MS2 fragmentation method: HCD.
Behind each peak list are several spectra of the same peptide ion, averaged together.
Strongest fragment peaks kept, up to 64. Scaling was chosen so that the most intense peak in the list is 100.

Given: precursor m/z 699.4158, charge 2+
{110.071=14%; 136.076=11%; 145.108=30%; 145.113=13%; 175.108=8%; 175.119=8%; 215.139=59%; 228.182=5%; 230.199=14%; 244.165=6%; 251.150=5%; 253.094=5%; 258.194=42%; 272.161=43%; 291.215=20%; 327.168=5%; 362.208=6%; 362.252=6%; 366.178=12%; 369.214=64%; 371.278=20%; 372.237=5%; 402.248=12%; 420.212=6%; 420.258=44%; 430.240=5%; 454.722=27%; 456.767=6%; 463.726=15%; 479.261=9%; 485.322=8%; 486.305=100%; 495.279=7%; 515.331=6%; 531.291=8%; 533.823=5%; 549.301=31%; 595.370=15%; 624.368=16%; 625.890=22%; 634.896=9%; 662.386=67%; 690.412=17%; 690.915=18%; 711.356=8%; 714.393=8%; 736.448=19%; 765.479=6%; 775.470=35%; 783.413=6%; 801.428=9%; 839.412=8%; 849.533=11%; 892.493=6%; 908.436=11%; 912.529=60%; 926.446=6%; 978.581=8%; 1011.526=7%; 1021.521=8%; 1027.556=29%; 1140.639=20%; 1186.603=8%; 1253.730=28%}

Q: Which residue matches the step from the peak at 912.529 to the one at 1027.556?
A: A difference of 115.027 is observed; it matches aspartate (D), residue mass 115.027.

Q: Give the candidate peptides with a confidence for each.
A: {"[+144.1021]-LIDHILEK[+144.1021]E": "confident"}

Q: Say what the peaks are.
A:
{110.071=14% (Imm-H); 136.076=11% (unassigned); 145.108=30% (tag ion); 145.113=13% (unassigned); 175.108=8% (unassigned); 175.119=8% (unassigned); 215.139=59% (unassigned); 228.182=5% (unassigned); 230.199=14% (a(1)); 244.165=6% (unassigned); 251.150=5% (internal HI); 253.094=5% (internal DH); 258.194=42% (b(1)); 272.161=43% (unassigned); 291.215=20% (unassigned); 327.168=5% (unassigned); 362.208=6% (unassigned); 362.252=6% (unassigned); 366.178=12% (internal IDH); 369.214=64% (unassigned); 371.278=20% (b(2)); 372.237=5% (unassigned); 402.248=12% (y(2)-18); 420.212=6% (unassigned); 420.258=44% (y(2)); 430.240=5% (unassigned); 454.722=27% (unassigned); 456.767=6% (y(6)^2+); 463.726=15% (unassigned); 479.261=9% (internal IDHI); 485.322=8% (unassigned); 486.305=100% (b(3)); 495.279=7% (unassigned); 515.331=6% (internal LEK[+144.1021]); 531.291=8% (y(3)-18); 533.823=5% (unassigned); 549.301=31% (y(3)); 595.370=15% (unassigned); 624.368=16% (unassigned); 625.890=22% (b(8)^2+); 634.896=9% (unassigned); 662.386=67% (y(4)); 690.412=17% (parent-18^2+); 690.915=18% (parent-18^2+ isotope); 711.356=8% (unassigned); 714.393=8% (unassigned); 736.448=19% (b(5)); 765.479=6% (unassigned); 775.470=35% (y(5)); 783.413=6% (unassigned); 801.428=9% (unassigned); 839.412=8% (unassigned); 849.533=11% (b(6)); 892.493=6% (unassigned); 908.436=11% (unassigned); 912.529=60% (y(6)); 926.446=6% (unassigned); 978.581=8% (b(7)); 1011.526=7% (unassigned); 1021.521=8% (unassigned); 1027.556=29% (y(7)); 1140.639=20% (y(8)); 1186.603=8% (unassigned); 1253.730=28% (unassigned)}